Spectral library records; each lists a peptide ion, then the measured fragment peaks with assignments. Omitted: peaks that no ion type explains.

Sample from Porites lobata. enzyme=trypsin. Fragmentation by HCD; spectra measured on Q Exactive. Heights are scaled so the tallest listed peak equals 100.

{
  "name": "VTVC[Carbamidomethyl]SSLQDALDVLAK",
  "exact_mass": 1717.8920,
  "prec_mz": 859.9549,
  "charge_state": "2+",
  "peakList": [[201.123, 100, "b2"], [282.181, 99, "b3-H2O"], [1259.684, 97, "y12"], [183.113, 78, "b2-H2O"], [844.478, 73, "y8"], [972.536, 66, "y9"], [1172.651, 64, "y11"], [1419.714, 62, "y13"], [1085.618, 58, "y10"], [173.128, 57, "a2"], [331.234, 54, "y3"], [147.113, 53, "y1"], [218.150, 51, "y2"], [260.106, 51, "internal VC[Carbamidomethyl]"], [129.102, 47, "y1-H2O"], [545.329, 39, "y5"], [430.302, 39, "y4"], [955.511, 34, "y9-NH3"], [729.450, 32, "y7"], [133.043, 31, "imm. C(cam)"], [200.139, 28, "y2-H2O"], [242.150, 27, "internal LQ"], [130.086, 27, "y1-NH3"], [658.412, 22, "y6"], [248.070, 21, "internal C[Carbamidomethyl]S"], [1518.776, 17, "y14"], [357.177, 17, "internal LQD"], [460.221, 16, "b4"], [213.160, 16, "internal VL"], [229.119, 14, "internal LD"], [300.191, 14, "b3"], [232.111, 14, "internal VC[Carbamidomethyl]-CO"], [185.165, 13, "internal VL-CO"], [529.243, 13, "b5-H2O"], [851.432, 12, "parent-NH3++"], [185.128, 12, "internal AL"]]
}
Estimated confidence: confident